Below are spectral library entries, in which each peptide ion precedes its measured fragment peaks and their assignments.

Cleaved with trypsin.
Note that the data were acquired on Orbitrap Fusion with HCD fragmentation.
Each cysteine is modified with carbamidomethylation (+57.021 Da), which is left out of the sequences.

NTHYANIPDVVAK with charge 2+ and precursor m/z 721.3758
129.102:85 y1-H2O
130.086:28 y1-NH3
136.076:52 imm Y
147.113:53 y1
157.134:27
165.102:12
173.466:25
175.119:30
185.128:25
187.108:14
187.144:16
197.128:13
199.071:13 b2-NH3
200.139:16 y2-H2O
201.123:20 y2-NH3
212.103:17
213.087:21
215.139:18
218.150:41 y2
230.114:100
245.077:16
247.109:13
265.118:19
270.109:12
270.181:21 internal VVA
279.134:38
291.120:12
296.197:19
308.106:14
312.156:18 internal PDV
313.114:15
315.167:16
317.219:16 y3
332.164:13
332.197:33
335.146:13 b3-H2O
349.224:15
353.157:26 b3
381.141:22
390.145:26
399.151:23
416.288:12 y4
434.204:19
445.241:40
461.207:13
562.248:14
613.831:16 y11^2
628.367:35 y6
701.302:14 b6
718.883:27
725.312:30
814.386:37 b7
824.379:15
892.385:15
911.413:47
926.532:23 y9
1024.493:22
1026.470:14 b9
1032.533:13
1055.448:24
1089.594:24 y10
1125.537:13 b10
1142.605:24
1198.550:20
P(correct): 99%

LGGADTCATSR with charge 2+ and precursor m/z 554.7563
110.071:31
112.050:7
115.086:9
129.066:15 internal GA
129.102:39
130.086:18
133.043:9 imm C(cam)
136.076:25
141.066:10
141.102:7
143.118:16 a2
147.113:24
157.133:7
159.076:7
171.076:13 internal TS-H2O
171.113:36 b2
173.128:7
173.464:31
175.119:27 y1
185.164:13
186.087:14 internal GGA
189.087:12 internal TS
197.128:6
199.071:6 internal DT-H2O
200.103:9
201.123:7
217.082:32 internal DT
228.134:45 b3
234.145:7
235.144:8
244.093:10 internal GAD
258.145:7
262.151:10 y2
267.109:10
271.176:20 a4
288.119:6 internal ADT
299.171:12 b4
301.114:10 internal GGAD
363.199:21 y3
409.219:8
414.198:9 b5
434.236:28 y4
460.698:11 y9-H2O^2
480.257:11
489.210:9 y10-H2O^2
498.213:6 y10^2
545.752:12 p-H2O^2
552.308:14
557.304:30
581.304:16
594.266:48 y5
695.316:45 y6
703.330:8
754.353:6
792.333:6 y7-H2O
806.383:6
810.341:69 y7
823.404:9
845.475:6
881.379:18 y8
894.443:13
938.398:46 y9
977.410:7 y10-H2O
995.420:100 y10
P(correct): 99%

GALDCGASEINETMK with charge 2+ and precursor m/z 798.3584
133.042:11 imm C(cam)
136.075:77
141.101:21
143.117:14
147.112:46 y1
169.096:26
171.112:12
171.148:20
173.127:20
173.456:12
173.465:13
175.118:36
185.127:13
185.164:16
186.086:11
186.122:27
187.143:13
197.127:13
199.143:17
199.179:10
201.122:33
214.117:28
215.138:11
219.078:10
226.153:13
228.133:11
229.116:23
233.163:16
234.143:12
240.132:26
242.148:22 b3
244.091:13
244.164:14
249.158:10
254.148:20
258.143:12
262.117:15
271.175:11
272.170:17
289.095:14
300.154:12
311.169:10
327.129:10
331.195:17
357.175:13 b4
379.199:14 y3
382.206:66
402.232:13
453.243:89
506.211:10
552.311:22
619.293:10
622.282:16 y5
735.367:11 y6
942.498:10
946.435:100
951.439:26 y8
982.405:12
1022.478:12 y9
1045.503:39
1079.496:28 y10
1144.569:20
1239.527:15 y11
1354.555:12 y12
P(correct): 99%

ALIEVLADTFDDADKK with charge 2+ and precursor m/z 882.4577
143.118:9
147.113:11 y1
157.133:17 a2
159.092:12
169.133:12
173.468:14
175.119:14
183.112:8
185.128:17 b2
185.165:11
187.071:9
197.128:17
200.139:10
201.123:11
213.087:8
213.160:10
215.139:10
219.149:8
227.102:12
228.134:11
233.165:8
235.108:9
243.134:21
244.092:8
244.165:17
245.077:8
261.159:10
263.103:17
270.108:20 internal ADT-H2O
287.135:17
288.119:19 internal ADT
298.212:9 b3
342.202:10 internal IEV
375.203:9
392.145:13
400.220:9
410.209:16
413.240:9 internal EVLA
414.272:8
427.255:17 b4
526.323:13 b5
555.277:8
722.358:8
819.411:100
932.492:23
939.440:14 y8
955.423:8
1033.494:11
1054.472:11 y9
1068.503:12
1102.598:21
1125.506:29 y10
1129.586:8
1167.568:9
1171.654:29
1238.591:26 y11
1241.635:8
1255.685:18
1258.687:13
1277.617:10
1337.655:12 y12
1363.692:26
1368.769:8
1466.696:9 y13
P(correct): 99%

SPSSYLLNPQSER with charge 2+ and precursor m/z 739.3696
126.091:14
129.101:19
130.085:9
136.075:44 imm Y
139.085:9
141.101:12
142.095:11
147.112:17
157.096:42 a2
169.096:14
173.461:13
175.118:25 y1
183.148:10
185.091:44 b2
189.068:16
199.179:16 internal LL-CO
201.122:10
226.117:18 internal PQ
227.174:10 internal LL
230.094:13
236.101:9
249.158:9 internal YL-CO
254.112:30 b3-H2O
258.089:32
260.105:9
272.123:17 b3
277.153:11 internal YL
320.123:11
323.133:20
341.144:25 b4-H2O
359.155:11 b4
371.173:12
391.192:9 y3
447.228:15
476.212:11
494.224:16 a5
504.207:21 b5-H2O
522.218:11 b5
599.278:15 y5-NH3
607.306:10 a6
608.788:40
616.302:100 y5
635.302:14 b6
639.355:10
676.298:15
727.706:18
728.040:24
728.373:11
730.346:84 y6
741.424:10
789.383:12
843.428:99 y7
846.403:80
956.512:92 y8
959.488:36 b9
973.942:32
988.492:24
1091.054:33
1119.568:48 y9
1168.539:31
1206.606:39 y10
1216.568:19
1239.580:31
1293.637:49 y11
P(correct): 99%